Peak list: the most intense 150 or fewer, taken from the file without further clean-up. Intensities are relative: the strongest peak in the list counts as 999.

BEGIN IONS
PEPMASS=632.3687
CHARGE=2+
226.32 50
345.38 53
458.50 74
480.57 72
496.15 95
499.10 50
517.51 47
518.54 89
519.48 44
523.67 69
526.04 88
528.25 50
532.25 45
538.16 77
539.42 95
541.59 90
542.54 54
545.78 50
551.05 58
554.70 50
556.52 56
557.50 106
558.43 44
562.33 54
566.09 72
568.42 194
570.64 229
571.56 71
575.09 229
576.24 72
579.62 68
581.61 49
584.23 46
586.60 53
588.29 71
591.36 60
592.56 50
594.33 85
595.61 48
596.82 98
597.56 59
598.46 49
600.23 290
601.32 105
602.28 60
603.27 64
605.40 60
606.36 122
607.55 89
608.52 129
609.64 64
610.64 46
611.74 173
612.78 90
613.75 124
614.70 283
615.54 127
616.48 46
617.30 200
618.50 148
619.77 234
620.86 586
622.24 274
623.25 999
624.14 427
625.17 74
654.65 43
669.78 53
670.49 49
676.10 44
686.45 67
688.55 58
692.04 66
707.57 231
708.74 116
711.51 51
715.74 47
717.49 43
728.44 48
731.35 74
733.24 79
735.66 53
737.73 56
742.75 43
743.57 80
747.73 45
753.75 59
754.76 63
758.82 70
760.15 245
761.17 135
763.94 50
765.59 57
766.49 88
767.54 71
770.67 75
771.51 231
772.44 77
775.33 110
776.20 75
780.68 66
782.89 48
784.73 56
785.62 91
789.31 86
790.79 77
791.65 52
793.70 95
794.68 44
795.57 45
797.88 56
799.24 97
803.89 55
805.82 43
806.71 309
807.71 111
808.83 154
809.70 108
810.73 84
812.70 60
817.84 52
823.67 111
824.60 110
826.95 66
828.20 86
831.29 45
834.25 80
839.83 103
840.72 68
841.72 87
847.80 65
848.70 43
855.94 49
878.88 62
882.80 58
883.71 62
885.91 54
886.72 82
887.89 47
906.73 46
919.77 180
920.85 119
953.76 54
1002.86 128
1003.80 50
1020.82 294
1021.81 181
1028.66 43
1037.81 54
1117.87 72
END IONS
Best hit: DKTLVVQFSVK
Match confidence: 99%
PTMs: none; Mass error: -0.5 ppm; Residues the ladder does not order: Q7-V10
Labelled peaks:
226.32 b2-H2O
345.38 b3
458.50 b4
539.42 b5-H2O
557.50 b5
558.43 b5 iso1
575.09 y10++
608.52 y5
609.64 y5 iso1
623.25 precursor-H2O++
707.57 y6
708.74 y6 iso1
806.71 y7
807.71 y7 iso1
919.77 y8
920.85 y8 iso1
1020.82 y9
1021.81 y9 iso1
1117.87 b10

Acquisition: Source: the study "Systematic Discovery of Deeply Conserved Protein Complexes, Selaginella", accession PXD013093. The sample analysed here came from Selaginella moellendorffii. Recorded for this sample: run type: fraction series; material: green tissue; extract: native protein extract, size exclusion chromatography; fraction: SEC fraction 23. Proteolysis: trypsin. Run on Orbitrap Fusion Lumos. MS2 resolution: low (0.5 m/z tolerance).